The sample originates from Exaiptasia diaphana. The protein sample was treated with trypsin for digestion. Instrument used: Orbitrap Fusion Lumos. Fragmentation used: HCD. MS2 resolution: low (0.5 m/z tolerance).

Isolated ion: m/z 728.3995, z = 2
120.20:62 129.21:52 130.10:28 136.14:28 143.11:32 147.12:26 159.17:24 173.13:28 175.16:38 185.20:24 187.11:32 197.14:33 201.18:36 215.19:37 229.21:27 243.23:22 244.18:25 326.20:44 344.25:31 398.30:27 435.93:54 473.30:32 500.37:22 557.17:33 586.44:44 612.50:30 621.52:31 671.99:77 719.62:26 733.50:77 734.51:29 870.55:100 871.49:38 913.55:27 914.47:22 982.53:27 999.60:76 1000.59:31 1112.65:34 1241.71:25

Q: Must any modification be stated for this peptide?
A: No modifications to list.

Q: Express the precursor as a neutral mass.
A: The m/z less the proton mass (1.00728), all multiplied by 2, is 1454.784 Da.

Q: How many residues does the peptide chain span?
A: Peptide length = 12 residues.

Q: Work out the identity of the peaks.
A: immonium F 120.20 | y1 175.16 | a2 187.11 | b2-18 197.14 | b2 215.19 | y2-17 229.21 | b3-18 326.20 | b3 344.25 | y7^2+ or b7^2+ 435.93 | y4 473.30 | y8^2+ 500.37 | y9^2+ 557.17 | y5 586.44 | y10-18^2+ 612.50 | y10^2+ 621.52 | y11^2+ 671.99 | p-18^2+ 719.62 | y6 733.50 | y6 isotope 734.51 | y7 870.55 | y7 isotope 871.49 | y8-17 982.53 | y8 999.60 | y8 isotope 1000.59 | y9 1112.65 | y10 1241.71

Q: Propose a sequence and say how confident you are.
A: {"ITELEHFLNLAR": "99%"}